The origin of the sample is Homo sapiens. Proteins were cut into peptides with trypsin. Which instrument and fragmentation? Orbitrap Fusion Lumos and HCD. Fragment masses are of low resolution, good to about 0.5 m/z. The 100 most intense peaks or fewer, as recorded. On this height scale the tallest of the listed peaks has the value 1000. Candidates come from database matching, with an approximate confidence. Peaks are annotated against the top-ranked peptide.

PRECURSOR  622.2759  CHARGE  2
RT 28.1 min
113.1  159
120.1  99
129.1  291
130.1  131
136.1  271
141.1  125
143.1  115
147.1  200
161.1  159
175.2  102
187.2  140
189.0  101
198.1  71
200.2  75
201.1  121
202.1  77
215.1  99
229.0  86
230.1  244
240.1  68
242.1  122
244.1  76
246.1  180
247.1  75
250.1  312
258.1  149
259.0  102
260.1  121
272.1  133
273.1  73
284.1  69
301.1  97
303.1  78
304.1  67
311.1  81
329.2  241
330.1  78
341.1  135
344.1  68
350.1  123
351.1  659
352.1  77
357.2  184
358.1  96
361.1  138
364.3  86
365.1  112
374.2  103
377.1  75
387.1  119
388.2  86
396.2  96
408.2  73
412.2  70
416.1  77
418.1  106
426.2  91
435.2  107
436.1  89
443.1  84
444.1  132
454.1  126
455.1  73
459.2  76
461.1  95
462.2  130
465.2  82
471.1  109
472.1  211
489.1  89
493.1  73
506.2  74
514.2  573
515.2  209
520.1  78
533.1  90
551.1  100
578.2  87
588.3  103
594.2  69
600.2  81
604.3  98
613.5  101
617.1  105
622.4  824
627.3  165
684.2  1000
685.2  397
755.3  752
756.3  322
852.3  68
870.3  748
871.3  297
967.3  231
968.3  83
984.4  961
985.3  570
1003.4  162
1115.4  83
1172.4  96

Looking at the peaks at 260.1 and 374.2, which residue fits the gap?
With a residue mass of 114.0, asparagine (N) matches the gap of 114.1.

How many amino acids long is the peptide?
The peptide has 12 residues.

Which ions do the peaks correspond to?
- 129.1: b2
- 136.1: Y immonium
- 147.1: y1
- 242.1: b3-H2O
- 250.1: y2
- 260.1: b3
- 351.1: y3
- 352.1: y3 13C
- 357.2: b4-NH3
- 374.2: b4
- 461.1: a5
- 471.1: b5-H2O
- 472.1: b5-NH3
- 489.1: b5
- 514.2: y4
- 515.2: y4 13C
- 600.2: b7-NH3
- 617.1: b7
- 627.3: y5
- 684.2: y6
- 685.2: y6 13C
- 755.3: y7
- 756.3: y7 13C
- 852.3: y8-H2O
- 870.3: y8
- 871.3: y8 13C
- 984.4: y9
- 985.3: y9 13C
- 1115.4: y10
- 1172.4: y11

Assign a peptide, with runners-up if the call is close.
AGMNDAGLYTCK
Confidence in the match: 99%

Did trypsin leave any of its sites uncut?
No.